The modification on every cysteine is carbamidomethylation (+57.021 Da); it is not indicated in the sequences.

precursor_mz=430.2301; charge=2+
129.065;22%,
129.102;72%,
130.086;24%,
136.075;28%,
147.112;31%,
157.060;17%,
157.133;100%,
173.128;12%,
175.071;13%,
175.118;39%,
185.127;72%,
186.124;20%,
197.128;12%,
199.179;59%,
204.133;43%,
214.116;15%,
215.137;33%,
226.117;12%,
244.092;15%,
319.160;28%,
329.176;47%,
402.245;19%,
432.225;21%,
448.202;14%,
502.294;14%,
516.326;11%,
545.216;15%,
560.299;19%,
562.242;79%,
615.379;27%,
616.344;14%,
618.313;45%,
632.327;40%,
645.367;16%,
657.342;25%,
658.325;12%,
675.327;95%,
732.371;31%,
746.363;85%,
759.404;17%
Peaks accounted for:
147.11	y1
204.13	y2
319.16	y3
448.20	y4
562.24	y5
675.33	y6
746.36	y7
185.13	b2
129.10	y1-H2O
130.09	y1-NH3
186.12	y2-H2O
545.22	y5-NH3
157.13	a2
244.09	internal NE
Top hit: LAINEDGK
Match probability: 0.99
PTMs: none | Molecular formula: C36H62N10O14 | Theoretical neutral mass: 858.4447 Da | Precursor error: +1.1 ppm | Protein's organism: Caenorhabditis elegans | Neutral mass: 858.446 Da | Order taken from the database: none

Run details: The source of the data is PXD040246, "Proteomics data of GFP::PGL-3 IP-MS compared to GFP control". The sample was taken from Caenorhabditis elegans. Experimental condition: material: embryos; treatment: heat stress (26 °C); extract: GFP-Trap immunoprecipitation. Protease for the digest: trypsin. Spectra were acquired by HCD fragmentation; the instrument was Orbitrap Exploris 480.